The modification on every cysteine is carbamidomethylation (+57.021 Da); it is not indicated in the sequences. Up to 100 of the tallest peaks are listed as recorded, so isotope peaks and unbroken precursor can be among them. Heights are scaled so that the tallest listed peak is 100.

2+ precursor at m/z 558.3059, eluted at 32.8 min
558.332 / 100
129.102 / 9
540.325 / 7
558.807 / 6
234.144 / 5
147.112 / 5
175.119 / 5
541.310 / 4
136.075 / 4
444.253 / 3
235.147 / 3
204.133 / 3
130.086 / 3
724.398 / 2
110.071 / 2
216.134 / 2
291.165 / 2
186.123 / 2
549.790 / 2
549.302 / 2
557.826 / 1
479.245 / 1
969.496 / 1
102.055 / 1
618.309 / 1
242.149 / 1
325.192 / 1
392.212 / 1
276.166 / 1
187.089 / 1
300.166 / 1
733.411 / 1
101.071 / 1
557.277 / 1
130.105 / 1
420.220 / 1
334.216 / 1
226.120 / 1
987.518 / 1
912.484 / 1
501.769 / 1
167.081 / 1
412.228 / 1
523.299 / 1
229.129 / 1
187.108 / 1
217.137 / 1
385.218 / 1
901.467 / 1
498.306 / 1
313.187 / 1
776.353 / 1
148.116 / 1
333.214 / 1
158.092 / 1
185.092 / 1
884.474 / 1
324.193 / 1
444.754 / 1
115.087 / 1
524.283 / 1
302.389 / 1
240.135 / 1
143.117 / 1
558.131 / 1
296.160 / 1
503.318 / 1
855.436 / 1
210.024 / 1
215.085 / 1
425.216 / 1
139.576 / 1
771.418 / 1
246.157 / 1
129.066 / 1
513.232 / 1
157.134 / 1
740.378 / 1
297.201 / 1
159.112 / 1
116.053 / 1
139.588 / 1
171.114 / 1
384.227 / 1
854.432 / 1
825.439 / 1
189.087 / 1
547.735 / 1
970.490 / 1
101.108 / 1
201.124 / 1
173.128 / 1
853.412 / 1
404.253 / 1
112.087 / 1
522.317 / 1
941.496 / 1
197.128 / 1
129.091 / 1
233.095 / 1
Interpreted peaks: y1 +K = 147.112; y2 +G = 204.133; y3 +S = 291.165; y4 +T = 392.212; y6 +PE = 618.309; y8++ +RL = 444.253; y9++ +D = 501.769; b3 +IDR = 385.218; b4 +L = 498.306; b6 +PE = 724.398; b7 +T = 825.439; b8 +S = 912.484; b9 +G = 969.496; y1-H2O = 129.102; y1-NH3 = 130.086; y2-H2O = 186.123; y2-NH3 = 187.108; a2 = 201.124; a8 = 884.474; a9 = 941.496; parent-H2O++ = 549.302; parent-NH3++ = 549.790; imm(K) = 101.108; imm(E) = 102.055; imm(R-NH3) = 112.087; y1-H2O isotope = 130.105; y1 isotope = 148.116; y8++ isotope = 444.754; b9 isotope = 970.490
Best candidate: IDRLPETSGK
Estimated confidence: 0.99
Mods: none
Calculated mass: 1114.5982 Da
Cleavages seen: 8 of 9
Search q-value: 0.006
Measured neutral mass: 1114.597 Da
Residues the ladder does not order: P5-E6

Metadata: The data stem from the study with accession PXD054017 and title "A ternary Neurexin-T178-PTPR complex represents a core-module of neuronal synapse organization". Organisms in this study: Mus musculus and Rattus norvegicus. The sample: material: brain membrane fraction; treatment: none (input membranes); method: Q Exactive HF-X, HCD top25. Digested with trypsin. The method of fragmentation was HCD.